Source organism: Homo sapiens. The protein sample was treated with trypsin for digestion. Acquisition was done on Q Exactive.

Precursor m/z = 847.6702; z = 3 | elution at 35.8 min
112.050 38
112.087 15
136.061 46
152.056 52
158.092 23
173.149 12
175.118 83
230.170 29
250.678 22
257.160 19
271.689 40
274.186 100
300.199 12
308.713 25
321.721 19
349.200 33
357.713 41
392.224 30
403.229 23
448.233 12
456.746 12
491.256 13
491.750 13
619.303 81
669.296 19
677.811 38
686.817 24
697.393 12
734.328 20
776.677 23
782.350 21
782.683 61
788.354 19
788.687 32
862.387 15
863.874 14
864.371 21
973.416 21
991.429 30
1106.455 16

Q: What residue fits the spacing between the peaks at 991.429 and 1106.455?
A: gap=115.026; residue=aspartate (D); residue mass=115.027

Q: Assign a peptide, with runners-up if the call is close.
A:
* (+229.16)-RRGDS(+79.97)ES(+79.97)EEDEQDSEEVR | high

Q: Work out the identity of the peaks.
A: 112.087 imm R-NH3, 158.092 y1-NH3+, 175.118 y1+, 230.170 intact tag, 257.160 y2-NH3+, 271.689 b2++, 274.186 y2+, 300.199 b3++, 349.200 b4-NH3++, 357.713 b4++, 392.224 b5-H3PO4++, 403.229 y3+, 456.746 b6-H3PO4++, 619.303 y5+, 697.393 b4-NH3+, 734.328 y6+, 862.387 y7+, 973.416 y8-H2O+, 991.429 y8+, 1106.455 y9+

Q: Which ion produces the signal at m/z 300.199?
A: m/z 300.199: b3++, the first 3 residues (RRG), charge 2+.

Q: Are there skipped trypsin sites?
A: 2 found, after R1 and R2.

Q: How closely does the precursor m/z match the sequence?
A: By calculation the m/z is 847.6707, which means an error of -0.6 ppm.